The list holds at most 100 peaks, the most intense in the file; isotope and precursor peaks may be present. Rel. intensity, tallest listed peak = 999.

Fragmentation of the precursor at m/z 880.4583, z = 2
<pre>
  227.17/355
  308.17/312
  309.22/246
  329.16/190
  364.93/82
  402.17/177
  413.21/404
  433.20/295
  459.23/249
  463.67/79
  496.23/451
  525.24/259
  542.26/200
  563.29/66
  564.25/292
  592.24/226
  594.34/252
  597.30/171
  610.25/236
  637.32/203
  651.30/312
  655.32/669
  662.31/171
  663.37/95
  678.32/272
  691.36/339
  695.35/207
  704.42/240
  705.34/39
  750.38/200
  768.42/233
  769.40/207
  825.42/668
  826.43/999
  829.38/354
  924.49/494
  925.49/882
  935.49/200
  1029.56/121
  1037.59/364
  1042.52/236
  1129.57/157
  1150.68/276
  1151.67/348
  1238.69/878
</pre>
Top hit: LMDYSLLVGIHDVER - probable
Modifications: none; Elemental formula: C78H126N20O24S; Error: +2.6 ppm; Cleavages seen: 5 of 14; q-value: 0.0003; Neutral mass: 1758.902 Da; Residues the ladder does not order: L1-S5, G9-I10, H11-R15
Peak labels: 413.21 [y7^2], 592.24 [b5-18], 610.25 [b5], 655.32 [y5], 705.34 [b6-18], 825.42 [y7], 924.49 [y8], 935.49 [b8], 1037.59 [y9]

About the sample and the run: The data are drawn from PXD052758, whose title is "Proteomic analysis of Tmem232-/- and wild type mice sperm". The sample originates from Mus musculus. Sample details: material: sperm from caudal epididymis; time: 8 weeks old; multiplexed genotypes: Tmem232 knockout and wild type. For digestion, trypsin was used. The instrument used was timsTOF Pro. Fragment peaks have been charge-reduced to 1+ wherever their charge could be determined.